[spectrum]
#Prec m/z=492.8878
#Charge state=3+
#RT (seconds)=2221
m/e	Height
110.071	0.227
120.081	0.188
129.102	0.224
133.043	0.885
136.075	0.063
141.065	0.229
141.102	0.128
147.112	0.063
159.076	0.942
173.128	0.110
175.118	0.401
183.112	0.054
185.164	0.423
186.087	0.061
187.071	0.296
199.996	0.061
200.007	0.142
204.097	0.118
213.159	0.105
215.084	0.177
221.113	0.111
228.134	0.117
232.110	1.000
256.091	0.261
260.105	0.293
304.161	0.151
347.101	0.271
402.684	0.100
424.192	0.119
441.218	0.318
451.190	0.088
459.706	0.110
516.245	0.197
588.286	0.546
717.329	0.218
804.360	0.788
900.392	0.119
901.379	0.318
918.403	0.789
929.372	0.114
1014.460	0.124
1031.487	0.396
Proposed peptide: DAC[Carbamidomethyl]VINSEFHER
Estimated probability: 0.99
Monoisotopic mass: 1475.6463 Da
Backbone bonds with an ion: 10 of 11
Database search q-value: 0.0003
Peak identities:
m/z 110.071: immonium H
m/z 120.081: immonium F
m/z 133.043: immonium C(cam)
m/z 159.076: a2
m/z 175.118: y1
m/z 185.164: int(VI-CO)
m/z 187.071: b2
m/z 213.159: int(VI)
m/z 221.113: y3++
m/z 228.134: int(IN)
m/z 232.110: int(C[Carbamidomethyl]V-CO)
m/z 260.105: int(C[Carbamidomethyl]V)
m/z 304.161: y2
m/z 347.101: b3
m/z 402.684: y6++
m/z 424.192: y3-NH3
m/z 441.218: y3
m/z 451.190: y7-NH3++
m/z 459.706: y7++
m/z 516.245: y8++
m/z 588.286: y4
m/z 717.329: y5
m/z 804.360: y6
m/z 900.392: y7-H2O
m/z 901.379: y7-NH3
m/z 918.403: y7
m/z 1014.460: y8-NH3
m/z 1031.487: y8

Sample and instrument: The biological source of the sample is Bos taurus. Sample details: strain: TBL20 (BL20 infected with Theileria annulata Hissar); material: extracellular vesicles from culture supernatant; treatment: Theileria annulata infection; time: 12 hours conditioning; medium: RPMI with 20% EV-depleted fetal calf serum; extract: ultracentrifugation EV pellet, tryptic digest. Digestion was done with trypsin. The instrument used was Q Exactive.